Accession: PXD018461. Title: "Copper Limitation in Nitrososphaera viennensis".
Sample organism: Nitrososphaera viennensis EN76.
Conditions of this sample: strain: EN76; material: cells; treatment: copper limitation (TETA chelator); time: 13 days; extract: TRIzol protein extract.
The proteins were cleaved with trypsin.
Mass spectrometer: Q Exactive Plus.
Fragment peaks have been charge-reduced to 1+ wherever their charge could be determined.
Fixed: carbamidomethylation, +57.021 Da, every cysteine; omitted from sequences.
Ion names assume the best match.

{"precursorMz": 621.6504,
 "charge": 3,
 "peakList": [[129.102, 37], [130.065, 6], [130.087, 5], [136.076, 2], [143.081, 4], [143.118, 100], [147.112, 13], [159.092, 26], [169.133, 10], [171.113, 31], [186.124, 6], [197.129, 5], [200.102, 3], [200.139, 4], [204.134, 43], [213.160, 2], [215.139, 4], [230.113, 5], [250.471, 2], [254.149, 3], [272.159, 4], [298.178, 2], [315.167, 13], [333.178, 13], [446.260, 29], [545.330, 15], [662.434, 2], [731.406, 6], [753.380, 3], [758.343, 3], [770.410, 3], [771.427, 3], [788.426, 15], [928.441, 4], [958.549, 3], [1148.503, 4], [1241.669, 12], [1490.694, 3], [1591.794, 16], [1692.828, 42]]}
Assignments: 147.11 (y1) | 204.13 (y2) | 333.18 (y3) | 446.26 (y4) | 545.33 (y5) | 731.41 (y6) | 788.43 (y7) | 1591.79 (y14) | 1692.83 (y15) | 171.11 (b2) | 272.16 (b3) | 928.44 (b9) | 129.10 (y1-18) | 130.09 (y1-17) | 186.12 (y2-18) | 315.17 (y3-18) | 770.41 (y7-18) | 254.15 (b3-18) | 143.12 (a2) | 197.13 (internal-LT-18) | 213.16 (internal-VL) | 215.14 (internal-LT) | 159.09 (W immonium)
Hits:
1) GLTSDRPSNFGWVLEGK (prob. 99%)
Chemical formula: C83H127N23O26
Precursor error: -1.6 ppm
Cleavages seen: 10 of 16
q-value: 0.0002
Source protein: Dual specificity protein phosphatase (dusP, A0A060HNU4)
Species: Nitrososphaera viennensis